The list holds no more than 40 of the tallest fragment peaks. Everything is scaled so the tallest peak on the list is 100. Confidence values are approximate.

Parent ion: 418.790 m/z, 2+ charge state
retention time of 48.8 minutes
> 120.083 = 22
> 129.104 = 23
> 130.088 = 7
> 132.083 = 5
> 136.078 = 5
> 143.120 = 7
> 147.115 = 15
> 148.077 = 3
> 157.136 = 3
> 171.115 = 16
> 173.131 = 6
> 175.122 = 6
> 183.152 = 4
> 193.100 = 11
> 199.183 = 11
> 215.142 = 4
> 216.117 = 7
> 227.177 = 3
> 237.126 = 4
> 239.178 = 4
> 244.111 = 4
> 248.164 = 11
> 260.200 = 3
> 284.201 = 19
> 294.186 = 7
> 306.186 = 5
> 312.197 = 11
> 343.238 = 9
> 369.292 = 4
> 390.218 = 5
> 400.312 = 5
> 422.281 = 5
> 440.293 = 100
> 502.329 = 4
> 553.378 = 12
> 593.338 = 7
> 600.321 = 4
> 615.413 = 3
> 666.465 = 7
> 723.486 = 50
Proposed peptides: {"IGLIPPVK": "99%"}
Modifications: none
Formula: C41H73N9O9
Cleavages seen: 6 of 7
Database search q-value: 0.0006
From protein: MerR family transcriptional regulator (RAK27_17290, A0AAW9K9Y9)
Residues: 23-30
Protein's organism: Carnobacterium maltaromaticum
Neutral mass: 835.565 Da
Stretches of unproven order: P6-V7
What each peak is:
- 129.104: y_1-H2O
- 130.088: y_1-NH3
- 143.120: a_2
- 147.115: y_1
- 171.115: b_2
- 199.183: internal-LI-CO
- 227.177: internal-LI
- 284.201: b_3
- 294.186: internal-PPV
- 343.238: y_3
- 422.281: y_4-H2O
- 440.293: y_4
- 553.378: y_5
- 666.465: y_6
- 723.486: y_7

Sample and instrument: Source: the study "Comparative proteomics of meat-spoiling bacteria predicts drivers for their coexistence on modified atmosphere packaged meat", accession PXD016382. Proteins were cut into peptides with trypsin. The peptide ions were fragmented by HCD; the mass spectrometer was Q Exactive HF-X.